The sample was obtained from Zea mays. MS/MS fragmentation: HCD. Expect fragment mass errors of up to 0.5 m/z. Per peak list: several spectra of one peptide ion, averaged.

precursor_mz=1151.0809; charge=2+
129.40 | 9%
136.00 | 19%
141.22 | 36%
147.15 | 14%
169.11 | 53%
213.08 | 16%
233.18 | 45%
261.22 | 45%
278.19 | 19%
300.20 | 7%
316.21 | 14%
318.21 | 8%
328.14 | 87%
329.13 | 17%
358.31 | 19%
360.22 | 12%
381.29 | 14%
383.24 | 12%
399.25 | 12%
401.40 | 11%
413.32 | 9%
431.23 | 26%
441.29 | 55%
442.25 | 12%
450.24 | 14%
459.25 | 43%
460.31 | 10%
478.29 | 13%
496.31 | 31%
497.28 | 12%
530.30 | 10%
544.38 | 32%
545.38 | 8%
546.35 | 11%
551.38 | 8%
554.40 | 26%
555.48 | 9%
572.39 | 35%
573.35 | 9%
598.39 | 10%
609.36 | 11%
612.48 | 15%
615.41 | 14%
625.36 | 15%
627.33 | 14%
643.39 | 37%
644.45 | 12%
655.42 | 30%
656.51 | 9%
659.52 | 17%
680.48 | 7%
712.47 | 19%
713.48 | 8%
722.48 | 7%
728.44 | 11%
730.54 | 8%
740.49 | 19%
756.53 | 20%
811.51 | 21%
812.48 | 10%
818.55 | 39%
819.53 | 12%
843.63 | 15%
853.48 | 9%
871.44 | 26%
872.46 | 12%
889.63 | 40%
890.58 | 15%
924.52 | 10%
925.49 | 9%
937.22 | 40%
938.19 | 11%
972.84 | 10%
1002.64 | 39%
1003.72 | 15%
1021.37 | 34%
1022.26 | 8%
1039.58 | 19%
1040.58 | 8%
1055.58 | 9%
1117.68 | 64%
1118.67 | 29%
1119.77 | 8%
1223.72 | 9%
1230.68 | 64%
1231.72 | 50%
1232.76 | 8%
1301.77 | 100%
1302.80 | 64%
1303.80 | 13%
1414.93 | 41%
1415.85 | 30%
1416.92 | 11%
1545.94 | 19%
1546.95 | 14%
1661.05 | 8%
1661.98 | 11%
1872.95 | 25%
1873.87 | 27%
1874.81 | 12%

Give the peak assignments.
y1 +K	147.15
y2 +M	278.19
y3 +Y	441.29
y4 +I	554.40
y5 +T	655.42
y6 +Y	818.55
y7 +A	889.63
y8 +I	1002.64
y9 +D	1117.68
y10 +L	1230.68
y11 +A	1301.77
y12 +L	1414.93
y13 +M	1545.94
y14 +D	1661.05
y16 +PD	1872.95
y16^2	937.22
y17^2 +A	972.84
y18^2 +P	1021.37
b2 +FL	261.22
b3 +P	358.31
b7	756.53
y7-18	871.44
a2	233.18
a4	401.40
a7	728.44
y3 13C	442.25
y4 13C	555.48
y5 13C	656.51
y6 13C	819.53
y7-18 13C	872.46
y7 13C	890.58
y8 13C	1003.72
y9 13C	1118.67
y10 13C	1231.72
y11 13C	1302.80
y12 13C	1415.85
y13 13C	1546.95
y16 13C	1873.87

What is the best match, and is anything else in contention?
FLPAPDDMLALDIAYTIYMK (99%)

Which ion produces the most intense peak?
m/z 1301.77, ion y11, the last 11 residues (ALDIAYTIYMK), charge 1+.